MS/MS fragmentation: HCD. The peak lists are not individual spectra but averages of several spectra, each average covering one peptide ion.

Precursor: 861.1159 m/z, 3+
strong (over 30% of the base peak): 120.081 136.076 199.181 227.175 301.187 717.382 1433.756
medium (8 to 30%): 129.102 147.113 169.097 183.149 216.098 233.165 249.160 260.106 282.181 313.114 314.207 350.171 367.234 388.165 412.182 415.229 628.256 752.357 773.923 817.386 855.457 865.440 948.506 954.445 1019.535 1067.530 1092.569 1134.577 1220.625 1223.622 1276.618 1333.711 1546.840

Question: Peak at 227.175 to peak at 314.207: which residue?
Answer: The match is serine (S): gap 87.032, residue mass 87.032.

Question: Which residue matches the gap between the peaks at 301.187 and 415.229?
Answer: The residue matching the gap of 114.042 is asparagine (N), residue mass 114.043.

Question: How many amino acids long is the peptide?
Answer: 23 amino acid residues.

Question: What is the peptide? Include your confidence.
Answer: ILSENESVYIPLGVIHC[Carbamidomethyl]LENPGK
Match probability: 99%
Lower-ranked matches: none

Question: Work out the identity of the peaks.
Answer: y13 1433.756 | y13++ 717.382 | a2 199.181 | Y immonium 136.076 | y3 301.187 | b2 227.175 | y8 954.445 | SVY internal 350.171 | y9 1067.530 | y11 1223.622 | y14++ 773.923 | y7 817.386 | y20++ 1134.577 | y15++ 855.457 | y1-H2O 129.102 | y1 147.113 | b18++ 1019.535 | PLGV internal 367.234 | y4 415.229 | y14 1546.840 | b3 314.207 | y17++ 948.506